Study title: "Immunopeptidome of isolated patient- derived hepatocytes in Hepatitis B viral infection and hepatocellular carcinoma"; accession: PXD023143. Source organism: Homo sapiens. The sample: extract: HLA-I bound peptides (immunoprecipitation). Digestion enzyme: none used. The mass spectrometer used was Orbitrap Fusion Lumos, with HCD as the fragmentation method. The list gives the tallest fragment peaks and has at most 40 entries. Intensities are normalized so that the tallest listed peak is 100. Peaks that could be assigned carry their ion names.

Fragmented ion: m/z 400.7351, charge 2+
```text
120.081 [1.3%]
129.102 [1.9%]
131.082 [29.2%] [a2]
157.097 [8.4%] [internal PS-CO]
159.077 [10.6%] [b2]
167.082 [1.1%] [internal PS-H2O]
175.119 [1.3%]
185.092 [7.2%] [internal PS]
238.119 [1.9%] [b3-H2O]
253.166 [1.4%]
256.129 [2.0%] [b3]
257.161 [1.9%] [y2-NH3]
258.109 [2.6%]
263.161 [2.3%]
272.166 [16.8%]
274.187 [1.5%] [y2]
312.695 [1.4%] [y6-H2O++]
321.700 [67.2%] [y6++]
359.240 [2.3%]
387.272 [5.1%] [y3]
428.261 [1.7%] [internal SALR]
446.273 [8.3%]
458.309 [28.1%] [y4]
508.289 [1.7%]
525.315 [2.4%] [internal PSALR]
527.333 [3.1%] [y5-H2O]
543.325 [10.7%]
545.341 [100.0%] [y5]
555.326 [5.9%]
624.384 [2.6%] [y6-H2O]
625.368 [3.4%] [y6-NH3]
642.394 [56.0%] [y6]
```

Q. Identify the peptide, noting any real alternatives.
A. SAPSALRV
Match confidence: 0.99
Other contenders: none in contention

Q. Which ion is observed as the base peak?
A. m/z 545.341 corresponds to y5, i.e. the last 5 residues (SALRV), charge 1+.

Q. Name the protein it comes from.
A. Serine/threonine-protein phosphatase 2A regulatory subunit B'' subunit gamma (PPP2R3C, Q969Q6), residues 271 to 278.

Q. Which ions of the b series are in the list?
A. b2 and b3.

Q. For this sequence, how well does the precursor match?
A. The mass error is +0.6 ppm, as the calculated m/z is 400.7349.